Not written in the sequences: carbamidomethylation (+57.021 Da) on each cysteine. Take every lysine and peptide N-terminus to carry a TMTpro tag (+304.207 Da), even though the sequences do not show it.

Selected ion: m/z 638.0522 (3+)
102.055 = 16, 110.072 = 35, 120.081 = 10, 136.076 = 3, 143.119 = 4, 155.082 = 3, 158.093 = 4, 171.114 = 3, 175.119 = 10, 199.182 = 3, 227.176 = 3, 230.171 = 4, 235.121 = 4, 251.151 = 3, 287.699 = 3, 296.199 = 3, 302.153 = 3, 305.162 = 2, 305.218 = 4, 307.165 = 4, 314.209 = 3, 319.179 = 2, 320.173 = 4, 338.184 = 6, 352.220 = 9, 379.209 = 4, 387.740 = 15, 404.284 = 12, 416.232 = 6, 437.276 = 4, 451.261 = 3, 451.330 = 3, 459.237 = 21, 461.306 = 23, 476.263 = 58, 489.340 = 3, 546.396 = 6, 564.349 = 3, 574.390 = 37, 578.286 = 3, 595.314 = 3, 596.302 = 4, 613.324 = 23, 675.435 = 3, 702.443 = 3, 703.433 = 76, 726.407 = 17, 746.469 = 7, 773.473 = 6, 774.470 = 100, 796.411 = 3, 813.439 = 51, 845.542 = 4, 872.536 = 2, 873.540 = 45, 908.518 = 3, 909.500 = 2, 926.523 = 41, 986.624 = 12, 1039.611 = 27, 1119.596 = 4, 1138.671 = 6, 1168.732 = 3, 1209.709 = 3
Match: VGLEAVLLSLHPGFR [99%]
Modifications: only the fixed ones | Chemical formula: C83[13C]7H147N21[15N]2O22
Identified fragments: 774.47 b5; 703.43 b4; 476.26 y4; 813.44 y7; 873.54 b6; 926.52 y8; 574.39 b3; 110.07 Imm-H; 1039.61 y9; 461.31 b2; 613.32 y5; 459.24 y4-NH3; 726.41 y6; 102.06 Imm-E; 404.28 b1; 986.62 b7; 120.08 Imm-F; 175.12 y1; 1138.67 y10; 338.18 int(SLH); 546.40 a3; 307.17 y5^2; 379.21 y3; 235.12 int(HP); 305.22 intact tag; 845.54 a6; 158.09 y1-NH3; 320.17 int(SLH-H2O); 143.12 int(GL-CO); 675.44 a4; 796.41 y7-NH3; 227.18 int(LL); 155.08 int(PG); 199.18 int(LL-CO); 1209.71 y11; 314.21 int(LLS); 1168.73 b9-H2O; 302.15 int(PGF); 171.11 int(GL); 251.15 int(LH); 296.20 int(LLS-H2O); 908.52 y8-H2O; 909.50 y8-NH3; 305.16 y2-NH3

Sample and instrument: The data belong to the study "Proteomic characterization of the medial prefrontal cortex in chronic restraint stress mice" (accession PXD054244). Sample from Mus musculus. The digestion used trypsin. Spectra were acquired on Orbitrap Fusion Lumos.